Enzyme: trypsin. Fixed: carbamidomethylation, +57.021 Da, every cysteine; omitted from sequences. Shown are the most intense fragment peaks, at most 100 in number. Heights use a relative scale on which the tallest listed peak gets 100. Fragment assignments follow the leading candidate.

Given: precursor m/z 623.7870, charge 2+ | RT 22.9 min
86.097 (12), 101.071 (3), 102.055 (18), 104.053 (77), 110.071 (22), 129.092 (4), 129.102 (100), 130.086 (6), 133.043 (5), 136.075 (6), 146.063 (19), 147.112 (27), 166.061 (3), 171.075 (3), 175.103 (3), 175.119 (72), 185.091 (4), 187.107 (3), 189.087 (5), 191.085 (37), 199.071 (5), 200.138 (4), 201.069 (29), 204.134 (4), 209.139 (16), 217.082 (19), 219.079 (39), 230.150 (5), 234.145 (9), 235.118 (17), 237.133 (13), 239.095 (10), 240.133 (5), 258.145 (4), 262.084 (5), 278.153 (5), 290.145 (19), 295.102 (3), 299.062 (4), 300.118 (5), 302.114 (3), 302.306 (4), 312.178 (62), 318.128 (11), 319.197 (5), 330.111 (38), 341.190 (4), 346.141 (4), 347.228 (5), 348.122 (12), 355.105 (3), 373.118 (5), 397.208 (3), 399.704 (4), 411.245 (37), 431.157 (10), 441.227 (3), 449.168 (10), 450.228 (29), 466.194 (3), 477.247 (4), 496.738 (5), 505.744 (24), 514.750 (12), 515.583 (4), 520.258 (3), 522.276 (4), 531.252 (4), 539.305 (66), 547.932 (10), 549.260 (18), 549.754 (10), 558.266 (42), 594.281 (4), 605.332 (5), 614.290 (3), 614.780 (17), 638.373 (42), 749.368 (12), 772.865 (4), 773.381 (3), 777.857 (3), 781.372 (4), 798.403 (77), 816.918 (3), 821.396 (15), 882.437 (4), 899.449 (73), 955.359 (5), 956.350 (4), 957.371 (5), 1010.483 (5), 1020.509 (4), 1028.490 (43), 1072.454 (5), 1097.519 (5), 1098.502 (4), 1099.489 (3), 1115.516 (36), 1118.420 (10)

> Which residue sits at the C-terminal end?
R, that is, arginine.

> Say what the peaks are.
175.119 -> y(1) +R, 312.178 -> y(2) +H, 411.245 -> y(3) +V, 539.305 -> y(4) +Q, 638.373 -> y(5) +V, 798.403 -> y(6) +C, 399.704 -> y(6)^2, 899.449 -> y(7) +T, 450.228 -> y(7)^2, 1028.490 -> y(8) +E, 514.750 -> y(8)^2, 1115.516 -> y(9) +S, 558.266 -> y(9)^2, 219.079 -> b(2) +MS, 348.122 -> b(3) +E, 449.168 -> b(4) +T, 1072.454 -> b(9), 522.276 -> y(4)-NH3, 781.372 -> y(6)-NH3, 441.227 -> y(7)-H2O^2, 1010.483 -> y(8)-H2O, 505.744 -> y(8)-H2O^2, 1097.519 -> y(9)-H2O, 1098.502 -> y(9)-NH3, 549.260 -> y(9)-H2O^2, 549.754 -> y(9)-NH3^2, 201.069 -> b(2)-H2O, 330.111 -> b(3)-H2O, 431.157 -> b(4)-H2O, 191.085 -> a(2), 614.780 -> p-H2O^2, 189.087 -> int(SE-CO), 199.071 -> int(SE-H2O), 209.139 -> int(VH-CO), 217.082 -> int(SE), 237.133 -> int(VH), 262.084 -> int(TC), 300.118 -> int(SET-H2O), 318.128 -> int(SET), 101.071 -> Q immonium, 102.055 -> E immonium, 104.053 -> M immonium, 110.071 -> H immonium, 133.043 -> C(cam) immonium

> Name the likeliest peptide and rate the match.
MSETCVQVHR 0.99

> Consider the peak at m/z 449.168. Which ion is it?
Assignment for m/z 449.168: b(4), i.e. the first 4 residues (MSET), charge 1+.